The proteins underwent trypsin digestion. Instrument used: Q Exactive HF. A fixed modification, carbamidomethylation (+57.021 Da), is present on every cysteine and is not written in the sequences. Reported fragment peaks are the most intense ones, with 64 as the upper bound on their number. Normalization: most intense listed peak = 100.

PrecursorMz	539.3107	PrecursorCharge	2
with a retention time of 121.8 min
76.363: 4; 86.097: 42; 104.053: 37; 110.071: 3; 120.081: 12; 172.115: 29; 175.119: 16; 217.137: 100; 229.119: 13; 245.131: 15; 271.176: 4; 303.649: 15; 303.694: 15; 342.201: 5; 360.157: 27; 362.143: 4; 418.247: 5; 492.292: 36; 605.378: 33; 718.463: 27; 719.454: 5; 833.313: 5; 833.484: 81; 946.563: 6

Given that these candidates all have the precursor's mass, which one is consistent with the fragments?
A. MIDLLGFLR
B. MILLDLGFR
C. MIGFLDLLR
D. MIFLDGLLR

A

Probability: 0.99
Ion assignments:
175.119: y1
492.292: y4
605.378: y5
718.463: y6
833.484: y7
946.563: y8
245.131: b2
360.157: b3
271.176: y2-NH3
418.247: y3-NH3
217.137: a2
229.119: int(ID)
342.201: int(IDL)
86.097: Imm-L/I
104.053: Imm-M
120.081: Imm-F